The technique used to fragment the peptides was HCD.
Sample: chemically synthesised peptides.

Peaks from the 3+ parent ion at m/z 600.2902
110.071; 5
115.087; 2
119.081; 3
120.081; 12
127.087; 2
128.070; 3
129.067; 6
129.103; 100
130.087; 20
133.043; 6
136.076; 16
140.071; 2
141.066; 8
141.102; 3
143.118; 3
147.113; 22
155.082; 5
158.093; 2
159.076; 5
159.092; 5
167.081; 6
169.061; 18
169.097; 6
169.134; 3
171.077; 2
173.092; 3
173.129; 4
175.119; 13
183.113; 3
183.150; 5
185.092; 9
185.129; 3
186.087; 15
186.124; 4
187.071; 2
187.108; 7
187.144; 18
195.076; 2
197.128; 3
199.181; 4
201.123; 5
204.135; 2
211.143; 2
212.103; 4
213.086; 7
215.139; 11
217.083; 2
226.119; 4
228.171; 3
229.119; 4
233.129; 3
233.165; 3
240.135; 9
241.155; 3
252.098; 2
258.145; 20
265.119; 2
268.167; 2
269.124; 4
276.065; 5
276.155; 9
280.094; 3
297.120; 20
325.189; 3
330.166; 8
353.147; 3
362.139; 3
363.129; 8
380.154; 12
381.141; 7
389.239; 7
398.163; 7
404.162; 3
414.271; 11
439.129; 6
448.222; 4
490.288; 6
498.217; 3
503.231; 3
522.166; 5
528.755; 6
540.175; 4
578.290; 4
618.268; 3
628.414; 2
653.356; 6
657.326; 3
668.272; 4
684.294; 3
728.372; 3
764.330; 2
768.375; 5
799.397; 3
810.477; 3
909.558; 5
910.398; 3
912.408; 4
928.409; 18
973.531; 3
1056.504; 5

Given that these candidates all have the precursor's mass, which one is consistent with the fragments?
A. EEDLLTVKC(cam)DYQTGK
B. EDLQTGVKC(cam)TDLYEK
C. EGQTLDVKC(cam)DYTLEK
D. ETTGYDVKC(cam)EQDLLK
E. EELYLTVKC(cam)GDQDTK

EGQTLDVKC(cam)DYTLEK, choice C.

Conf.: almost certain, 99%
Peaks accounted for:
129.103,y_1-H2O
130.087,y_1-NH3
133.043,imm. C(cam)
136.076,imm. Y
147.113,y_1
159.076,a_2
169.061,b_2-H2O
187.071,b_2
258.145,y_2-H2O
276.155,y_2
297.120,b_3-H2O
330.166,internal-TLD
389.239,y_3
398.163,b_4-H2O
404.162,internal-KC(cam)D
439.129,internal-C(cam)DY
490.288,y_4
503.231,internal-DVKC(cam)
528.755,y_8^2+
540.175,internal-C(cam)DYT
578.290,y_9^2+
653.356,y_5
768.375,y_6
910.398,y_7-H2O
928.409,y_7
1056.504,y_8